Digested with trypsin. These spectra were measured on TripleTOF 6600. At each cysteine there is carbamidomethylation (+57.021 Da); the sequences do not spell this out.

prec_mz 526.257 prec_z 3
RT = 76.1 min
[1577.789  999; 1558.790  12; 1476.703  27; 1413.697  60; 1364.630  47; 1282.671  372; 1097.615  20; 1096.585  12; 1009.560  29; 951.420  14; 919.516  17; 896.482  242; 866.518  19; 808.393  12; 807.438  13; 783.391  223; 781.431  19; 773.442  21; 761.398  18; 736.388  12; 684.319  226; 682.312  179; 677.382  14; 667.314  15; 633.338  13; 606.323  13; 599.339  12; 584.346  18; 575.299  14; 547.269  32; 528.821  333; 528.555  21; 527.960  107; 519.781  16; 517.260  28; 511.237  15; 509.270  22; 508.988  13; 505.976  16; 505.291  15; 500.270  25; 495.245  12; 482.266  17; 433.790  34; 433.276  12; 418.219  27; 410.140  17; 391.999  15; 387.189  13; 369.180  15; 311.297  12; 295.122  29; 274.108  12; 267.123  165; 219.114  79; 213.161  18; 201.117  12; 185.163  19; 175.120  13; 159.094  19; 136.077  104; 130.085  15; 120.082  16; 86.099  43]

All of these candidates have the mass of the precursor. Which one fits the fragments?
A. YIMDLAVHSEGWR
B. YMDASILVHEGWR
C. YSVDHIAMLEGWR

Choice B, YMDASILVHEGWR. Number of matched b and y ions: 4 for A, 12 for B and 4 for C.

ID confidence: almost certain, 99%
Assignments: 175.120: y1, 418.219: y3, 547.269: y4, 684.319: y5, 783.391: y6, 896.482: y7, 1009.560: y8, 505.291: y8 2+, 1096.585: y9, 1282.671: y11, 1413.697: y12, 410.140: b3, 387.189: DASI internal, 86.099: Imm-L/I, 136.077: Imm-Y, 159.094: Imm-W